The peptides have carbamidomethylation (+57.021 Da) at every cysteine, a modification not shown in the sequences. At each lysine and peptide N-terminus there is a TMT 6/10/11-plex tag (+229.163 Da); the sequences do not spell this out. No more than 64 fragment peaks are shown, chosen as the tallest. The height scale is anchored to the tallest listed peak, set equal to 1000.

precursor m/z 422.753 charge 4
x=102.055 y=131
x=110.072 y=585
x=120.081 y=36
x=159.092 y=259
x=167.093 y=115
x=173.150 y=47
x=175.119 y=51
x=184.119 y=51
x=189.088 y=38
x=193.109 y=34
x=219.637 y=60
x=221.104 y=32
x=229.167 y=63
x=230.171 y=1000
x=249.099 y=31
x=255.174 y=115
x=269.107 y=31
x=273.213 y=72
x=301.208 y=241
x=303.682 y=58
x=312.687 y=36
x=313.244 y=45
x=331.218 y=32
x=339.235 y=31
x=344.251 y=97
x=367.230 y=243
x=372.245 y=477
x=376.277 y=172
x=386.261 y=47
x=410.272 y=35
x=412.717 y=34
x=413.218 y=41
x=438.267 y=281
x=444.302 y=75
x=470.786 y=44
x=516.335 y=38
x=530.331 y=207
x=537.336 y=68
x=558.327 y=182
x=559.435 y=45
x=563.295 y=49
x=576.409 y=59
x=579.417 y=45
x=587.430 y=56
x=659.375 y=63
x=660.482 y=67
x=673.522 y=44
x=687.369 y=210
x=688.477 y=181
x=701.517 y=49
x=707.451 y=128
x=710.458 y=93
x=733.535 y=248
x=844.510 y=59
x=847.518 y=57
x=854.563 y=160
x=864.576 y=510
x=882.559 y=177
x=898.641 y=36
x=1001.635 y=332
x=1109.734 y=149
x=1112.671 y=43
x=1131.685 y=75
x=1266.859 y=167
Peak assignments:
y1 +K: 376.277
y2 +K: 733.535
y3 +M: 864.576
y4 +H: 1001.635
b1 +A: 301.208
b2 +A: 372.245
b3 +W: 558.327
b4 +E: 687.369
b5++ +H: 412.717
y5-H2O: 1112.671
a1: 273.213
a2: 344.251
a3: 530.331
a4: 659.375
int. HM: 269.107
Imm-E: 102.055
Imm-H: 110.072
Imm-W: 159.092
intact tag: 230.171
Assignment: AAWEHMKK, probability 99%
Mods: only the fixed ones; Formula: C69[13C]12H129N16[15N]3O17S; Theoretical neutral mass: 1686.9848 Da; Intensity explained: 59%; Cleavages seen: 7 of 7; Order not shown by the fragments: none

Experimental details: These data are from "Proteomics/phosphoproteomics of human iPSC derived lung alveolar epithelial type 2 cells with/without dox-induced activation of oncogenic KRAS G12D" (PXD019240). This sample is of Homo sapiens origin. Experimental condition: strain: iPSC line with NKX2-1 GFP and SFTPC tdTomato reporters; material: iPSC-derived alveolar epithelial type 2 cells; genotype: doxycycline-inducible KRAS G12D in AAVS1; extract: whole proteome; tmt mix: doxycycline vs vehicle. Cleaved with trypsin. Instrument | Q Exactive HF-X. Fragment m/z values are singly charged equivalents where a charge could be assigned, and as recorded otherwise.